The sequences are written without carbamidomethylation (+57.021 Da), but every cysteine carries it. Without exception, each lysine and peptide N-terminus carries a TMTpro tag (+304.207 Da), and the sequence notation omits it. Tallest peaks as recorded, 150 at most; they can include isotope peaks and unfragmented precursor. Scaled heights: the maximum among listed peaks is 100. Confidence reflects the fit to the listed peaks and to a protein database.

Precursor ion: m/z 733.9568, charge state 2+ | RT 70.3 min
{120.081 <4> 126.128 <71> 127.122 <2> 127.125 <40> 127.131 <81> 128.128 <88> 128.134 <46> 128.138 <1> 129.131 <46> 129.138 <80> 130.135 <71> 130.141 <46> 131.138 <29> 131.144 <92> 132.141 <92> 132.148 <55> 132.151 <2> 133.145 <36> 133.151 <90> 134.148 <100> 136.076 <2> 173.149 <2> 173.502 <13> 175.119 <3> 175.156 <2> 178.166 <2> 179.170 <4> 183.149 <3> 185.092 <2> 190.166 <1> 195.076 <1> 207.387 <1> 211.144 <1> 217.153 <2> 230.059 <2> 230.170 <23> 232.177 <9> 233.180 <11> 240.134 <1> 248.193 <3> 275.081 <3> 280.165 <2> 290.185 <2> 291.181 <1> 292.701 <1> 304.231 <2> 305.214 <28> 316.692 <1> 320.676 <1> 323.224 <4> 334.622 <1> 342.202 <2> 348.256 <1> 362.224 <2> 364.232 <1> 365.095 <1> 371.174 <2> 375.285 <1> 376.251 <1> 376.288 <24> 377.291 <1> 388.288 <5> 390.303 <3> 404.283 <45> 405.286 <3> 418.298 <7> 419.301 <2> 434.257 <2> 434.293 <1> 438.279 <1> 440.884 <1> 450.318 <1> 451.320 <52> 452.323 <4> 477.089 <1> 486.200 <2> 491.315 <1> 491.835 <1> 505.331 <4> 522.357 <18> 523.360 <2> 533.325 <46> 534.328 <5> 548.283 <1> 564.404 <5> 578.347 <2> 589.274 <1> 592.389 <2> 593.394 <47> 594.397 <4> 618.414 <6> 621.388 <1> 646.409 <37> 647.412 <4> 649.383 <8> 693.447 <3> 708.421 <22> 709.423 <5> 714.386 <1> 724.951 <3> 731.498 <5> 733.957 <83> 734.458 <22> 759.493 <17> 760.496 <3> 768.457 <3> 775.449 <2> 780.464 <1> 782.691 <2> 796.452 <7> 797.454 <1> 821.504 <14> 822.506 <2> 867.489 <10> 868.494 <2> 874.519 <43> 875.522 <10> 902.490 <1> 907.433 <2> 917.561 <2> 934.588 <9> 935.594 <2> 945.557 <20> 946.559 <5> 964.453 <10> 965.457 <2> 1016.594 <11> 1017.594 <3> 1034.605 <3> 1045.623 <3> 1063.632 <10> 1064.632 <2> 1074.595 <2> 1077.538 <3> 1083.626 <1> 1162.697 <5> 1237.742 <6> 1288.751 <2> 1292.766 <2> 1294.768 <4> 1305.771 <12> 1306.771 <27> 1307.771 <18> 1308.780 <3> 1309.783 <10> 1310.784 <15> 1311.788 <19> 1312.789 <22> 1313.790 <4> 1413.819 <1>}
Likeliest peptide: VELLDAAK - 0.99
Modified residues: only the fixed ones
Molecular formula: C54[13C]14H117N11[15N]4O19
Monoisotopic mass: 1465.9001 Da
Precursor error: -0.7 ppm
Share of listed intensity explained: 82%
Backbone bonds with an ion: 7 of 7
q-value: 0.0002
Protein: N-acylglucosamine 2-epimerase (Renbp, P51607)
Position in protein: 78-85
Species: Rattus norvegicus
Observed mass: 1465.899 Da
Stretches of unproven order: none
Ion assignments:
126.13  reporter ion
127.12  reporter ion
127.13  reporter ion
127.13  reporter ion
128.13  reporter ion
128.13  reporter ion
128.14  reporter ion
129.13  reporter ion
129.14  reporter ion
130.14  reporter ion
130.14  reporter ion
131.14  reporter ion
131.14  reporter ion
132.14  reporter ion
132.15  reporter ion
132.15  reporter ion
133.15  reporter ion
133.15  reporter ion
134.15  reporter ion
305.21  intact tag
342.20  internal LLD
376.29  a1
377.29  a1 13C
404.28  b1
405.29  b1 13C
434.29  y1-NH3
451.32  y1
452.32  y1 13C
505.33  a2
522.36  y2
523.36  y2 13C
533.33  b2
534.33  b2 13C
593.39  y3
594.40  y3 13C
618.41  a3
646.41  b3
647.41  b3 13C
708.42  y4
709.42  y4 13C
724.95  precursor-H2O++
731.50  a4
733.96  precursor++
734.46  precursor++ 13C
759.49  b4
760.50  b4 13C
821.50  y5
822.51  y5 13C
874.52  b5
875.52  b5 13C
917.56  y6-NH3
934.59  y6
935.59  y6 13C
945.56  b6
946.56  b6 13C
1016.59  b7
1017.59  b7 13C
1045.62  y7-H2O
1063.63  y7
1064.63  y7 13C

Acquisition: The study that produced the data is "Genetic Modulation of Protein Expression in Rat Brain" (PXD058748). Source species: Rattus norvegicus. Sample details: material: whole brain. Proteolysis was carried out with trypsin. Fragmentation was carried out by HCD, with Orbitrap Fusion as the instrument.